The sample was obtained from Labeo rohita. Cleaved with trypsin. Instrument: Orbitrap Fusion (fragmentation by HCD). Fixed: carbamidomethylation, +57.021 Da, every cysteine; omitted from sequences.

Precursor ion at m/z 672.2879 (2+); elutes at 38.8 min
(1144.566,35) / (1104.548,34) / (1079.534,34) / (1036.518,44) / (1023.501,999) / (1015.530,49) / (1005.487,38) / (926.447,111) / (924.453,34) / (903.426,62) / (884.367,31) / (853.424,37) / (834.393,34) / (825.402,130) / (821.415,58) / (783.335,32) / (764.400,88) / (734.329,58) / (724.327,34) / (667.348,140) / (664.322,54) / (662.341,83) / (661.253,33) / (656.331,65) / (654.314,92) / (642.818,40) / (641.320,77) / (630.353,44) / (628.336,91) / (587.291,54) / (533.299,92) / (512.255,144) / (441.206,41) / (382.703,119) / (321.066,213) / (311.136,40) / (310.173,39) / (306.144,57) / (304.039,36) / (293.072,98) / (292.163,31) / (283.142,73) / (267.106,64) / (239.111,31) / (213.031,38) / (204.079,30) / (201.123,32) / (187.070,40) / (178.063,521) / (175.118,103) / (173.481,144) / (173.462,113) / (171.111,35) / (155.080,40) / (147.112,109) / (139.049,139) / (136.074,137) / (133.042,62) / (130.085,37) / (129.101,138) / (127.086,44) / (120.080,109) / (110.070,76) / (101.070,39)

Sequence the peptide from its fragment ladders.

Neutral precursor mass: 1342.561 Da, from m/z 672.2879 at charge 2+.

y-ion series, C-terminus onward, starting at 19.018 (water plus a proton):
y1 175.118: +156.100 = R
y ion 533.299: +358.181 = residues left unassigned
y ion 662.341: +129.042 = E
y ion 825.402: +163.061 = Y
y ion 926.447: +101.045 = T
y ion 1023.501: +97.054 = P
Step from the last y ion to MH+: 320.07 = a gap consistent with C(+57.02) + C(+57.02)

These singly charged ions give only part of the sequence: <320.07>PTYE<358.181>R.

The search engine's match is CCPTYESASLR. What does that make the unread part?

- C(+57.02)C(+57.02): calculated 320.061, observed 320.07
- SASL: calculated 358.185, observed 358.181
The peptide's calculated mass is 1342.565 Da.

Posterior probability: 0.99
Identified fragments: a1 = 133.042 | Imm-Y = 136.074 | y1 = 175.118 | a2 = 293.072 | b2 = 321.066 | y9++ = 512.255 | y5 = 533.299 | y6 = 662.341 | y7 = 825.402 | y8 = 926.447 | y9-H2O = 1005.487 | y9 = 1023.501